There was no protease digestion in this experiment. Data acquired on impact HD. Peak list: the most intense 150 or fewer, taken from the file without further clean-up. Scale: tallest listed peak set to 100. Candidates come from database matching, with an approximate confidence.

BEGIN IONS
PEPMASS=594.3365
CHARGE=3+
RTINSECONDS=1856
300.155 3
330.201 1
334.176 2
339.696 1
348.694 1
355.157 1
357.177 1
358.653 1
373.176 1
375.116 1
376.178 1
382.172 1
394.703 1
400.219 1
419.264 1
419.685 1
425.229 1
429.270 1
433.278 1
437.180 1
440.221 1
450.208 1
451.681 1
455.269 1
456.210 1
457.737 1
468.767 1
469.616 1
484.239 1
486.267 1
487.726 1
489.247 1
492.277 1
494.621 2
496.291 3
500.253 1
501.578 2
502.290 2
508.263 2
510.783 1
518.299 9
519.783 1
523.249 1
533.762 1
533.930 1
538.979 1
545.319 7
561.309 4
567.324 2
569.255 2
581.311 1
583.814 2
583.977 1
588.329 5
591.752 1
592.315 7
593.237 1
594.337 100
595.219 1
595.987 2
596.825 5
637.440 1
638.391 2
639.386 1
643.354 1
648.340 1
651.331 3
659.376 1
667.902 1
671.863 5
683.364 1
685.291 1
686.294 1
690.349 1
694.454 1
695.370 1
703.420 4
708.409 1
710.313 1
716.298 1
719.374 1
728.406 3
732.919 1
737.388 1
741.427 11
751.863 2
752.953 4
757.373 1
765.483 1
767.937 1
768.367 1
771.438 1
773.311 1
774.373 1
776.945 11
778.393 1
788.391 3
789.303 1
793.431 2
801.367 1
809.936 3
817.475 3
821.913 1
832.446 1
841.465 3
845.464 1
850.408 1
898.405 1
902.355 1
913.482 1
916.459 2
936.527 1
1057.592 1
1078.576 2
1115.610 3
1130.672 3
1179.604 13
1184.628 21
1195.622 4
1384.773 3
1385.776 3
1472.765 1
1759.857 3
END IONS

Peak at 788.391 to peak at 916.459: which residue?
The spacing comes out at 128.068. That corresponds to glutamine (Q), residue mass 128.059.

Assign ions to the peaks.
651.33 = y5; 788.39 = y6; 394.70 = y6^2; 916.46 = y7; 508.26 = y8^2; 741.43 = y12^2; 494.62 = y12^3; 776.95 = y13^2; 518.30 = y13^3; 841.47 = y14^2; 300.16 = b3; 638.39 = b6; 433.28 = b8^2; 1130.67 = b10; 703.42 = b12^2; 752.95 = b13^2; 817.48 = b14^2; 732.92 = y12-17^2; 767.94 = y13-18^2; 588.33 = precursor-18^3; 594.34 = precursor^3

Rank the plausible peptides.
  VEAPKLKVQHKFVEE: almost certain, 99%